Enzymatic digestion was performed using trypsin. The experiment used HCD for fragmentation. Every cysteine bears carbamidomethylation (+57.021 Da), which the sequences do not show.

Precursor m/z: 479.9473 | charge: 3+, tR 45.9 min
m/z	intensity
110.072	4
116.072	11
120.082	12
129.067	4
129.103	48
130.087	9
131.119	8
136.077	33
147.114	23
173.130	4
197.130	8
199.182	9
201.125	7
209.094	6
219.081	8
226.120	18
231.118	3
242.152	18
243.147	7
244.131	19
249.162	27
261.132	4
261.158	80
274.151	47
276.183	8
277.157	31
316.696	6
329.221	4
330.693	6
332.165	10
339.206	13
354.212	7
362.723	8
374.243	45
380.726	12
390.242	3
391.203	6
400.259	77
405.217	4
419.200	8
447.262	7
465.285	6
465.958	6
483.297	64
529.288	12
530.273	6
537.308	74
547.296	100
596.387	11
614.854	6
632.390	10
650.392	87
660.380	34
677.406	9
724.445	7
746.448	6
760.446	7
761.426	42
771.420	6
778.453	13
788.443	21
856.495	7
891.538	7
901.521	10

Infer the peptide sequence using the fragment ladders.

A neutral mass of 1436.820 Da follows from the precursor at m/z 479.9473 with charge 3+.

We read the y series from the C-terminus, starting from water plus a proton (19.018):
y1 147.114: +128.096 = K
y2 261.158: +114.044 = N
y3 374.243: +113.085 = L/I
y4 537.308: +163.065 = Y
y5 650.392: +113.084 = L/I
y6 778.453: +128.061 = Q
y7 891.538: +113.085 = L/I
Last y ion to MH+: 546.29 = an unresolved gap

b series, read from the N-terminus, beginning at a proton (1.007):
b? 329.221: +328.214 = an unresolved gap
b? 400.259: +71.038 = A
b? 547.296: +147.037 = M(+15.99)
b? 660.380: +113.084 = L/I
b? 788.443: +128.063 = Q
b? 901.521: +113.078 = L/I

Together the steps give (328.214 Da)AM[Oxidation]LQLYLNK, with each open stretch written as its mass. Any L could be I.

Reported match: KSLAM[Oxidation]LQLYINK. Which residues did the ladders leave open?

328.214 Da is KSL, whose residues add up to 328.211.
Total: 1436.806 Da calculated, 1436.820 Da from the precursor.

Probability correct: 99%
Assigned peaks: 129.103 is y1-18; 130.087 is y1-17; 136.077 is imm(Y); 147.114 is y1; 173.130 is internal SL-28; 201.125 is internal SL; 219.081 is internal AM[Oxidation]; 242.152 is internal LQ; 243.147 is y2-18; 244.131 is y2-17; 249.162 is internal LY-28; 261.158 is y2; 274.151 is b5^2; 277.157 is internal LY; 329.221 is b3; 330.693 is b6^2; 332.165 is internal LAM[Oxidation]; 374.243 is y3; 390.242 is internal LYI; 391.203 is internal YIN; 400.259 is b4; 405.217 is internal QLY; 419.200 is internal SLAM[Oxidation]; 483.297 is b5-64; 529.288 is b5-18; 530.273 is b5-17; 537.308 is y4; 547.296 is b5; 632.390 is a6; 650.392 is y5; 660.380 is b6; 724.445 is b7-64; 760.446 is a7; 761.426 is y6-17; 771.420 is b7-17; 778.453 is y6; 788.443 is b7; 891.538 is y7; 901.521 is b8